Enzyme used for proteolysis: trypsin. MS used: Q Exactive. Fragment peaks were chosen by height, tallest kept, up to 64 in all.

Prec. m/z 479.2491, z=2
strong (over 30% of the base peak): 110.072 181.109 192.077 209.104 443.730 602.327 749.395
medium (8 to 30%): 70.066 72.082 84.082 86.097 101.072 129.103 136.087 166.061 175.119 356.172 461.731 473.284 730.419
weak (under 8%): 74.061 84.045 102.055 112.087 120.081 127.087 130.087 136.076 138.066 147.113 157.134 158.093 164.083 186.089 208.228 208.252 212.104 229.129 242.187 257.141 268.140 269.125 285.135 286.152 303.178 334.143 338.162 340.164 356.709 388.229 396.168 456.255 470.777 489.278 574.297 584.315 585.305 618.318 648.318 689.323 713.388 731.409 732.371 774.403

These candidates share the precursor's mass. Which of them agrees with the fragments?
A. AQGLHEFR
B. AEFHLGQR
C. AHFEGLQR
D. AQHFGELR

Best fit: C
b and y ions matched to peaks: 2 for A, 4 for B, 8 for C and 2 for D.

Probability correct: 0.99
What each peak is: y1 at 175.12 | y2 at 303.18 | y4 at 473.28 | y5 at 602.33 | y6 at 749.40 | y7++ at 443.73 | b2 at 209.10 | b3 at 356.17 | y1-NH3 at 158.09 | y2-NH3 at 286.15 | y4-NH3 at 456.26 | y5-H2O at 584.32 | y5-NH3 at 585.31 | y6-NH3 at 732.37 | b3-H2O at 338.16 | a2 at 181.11 | HF-CO internal at 257.14 | HF internal at 285.14 | imm E-H2O at 84.05 | imm L/I at 86.10 | imm Q at 101.07 | imm E at 102.06 | imm H at 110.07 | imm R-NH3 at 112.09 | imm F at 120.08